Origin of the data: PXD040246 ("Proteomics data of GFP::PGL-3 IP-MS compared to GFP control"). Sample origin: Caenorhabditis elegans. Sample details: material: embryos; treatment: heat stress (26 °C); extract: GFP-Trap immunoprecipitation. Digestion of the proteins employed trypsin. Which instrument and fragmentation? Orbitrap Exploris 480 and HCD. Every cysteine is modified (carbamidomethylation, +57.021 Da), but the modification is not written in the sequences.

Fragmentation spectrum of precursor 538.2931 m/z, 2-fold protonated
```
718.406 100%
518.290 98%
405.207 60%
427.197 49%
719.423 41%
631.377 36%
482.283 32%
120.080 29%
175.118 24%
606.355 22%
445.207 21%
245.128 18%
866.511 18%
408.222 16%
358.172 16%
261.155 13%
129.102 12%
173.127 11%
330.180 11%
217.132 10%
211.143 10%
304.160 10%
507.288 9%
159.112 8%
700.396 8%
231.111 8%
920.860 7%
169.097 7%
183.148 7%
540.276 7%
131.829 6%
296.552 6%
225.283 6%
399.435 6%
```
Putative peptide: [-17.0265]-QFVSLITER, probability 99%
Modifications: cyclisation to pyroglutamate on the N-terminus
Elemental formula: C49H78N12O15
Monoisotopic mass: 1074.5710 Da
Mass error: +0.6 ppm
Matched intensity: 64%
Bonds covered: 6 of 8
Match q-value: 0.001
Source protein: COP9 signalosome complex subunit 4 (csn-4, Q9N359)
Observed mass: 1074.572 Da
Peak labels:
* 718.406 = y6
* 518.290 = y4
* 405.207 = y3
* 427.197 = b4-H2O
* 631.377 = y5
* 120.080 = imm(F)
* 175.118 = y1
* 445.207 = b4
* 358.172 = b3
* 330.180 = a3
* 304.160 = y2
* 700.396 = y6-H2O
* 231.111 = a2
* 540.276 = b5-H2O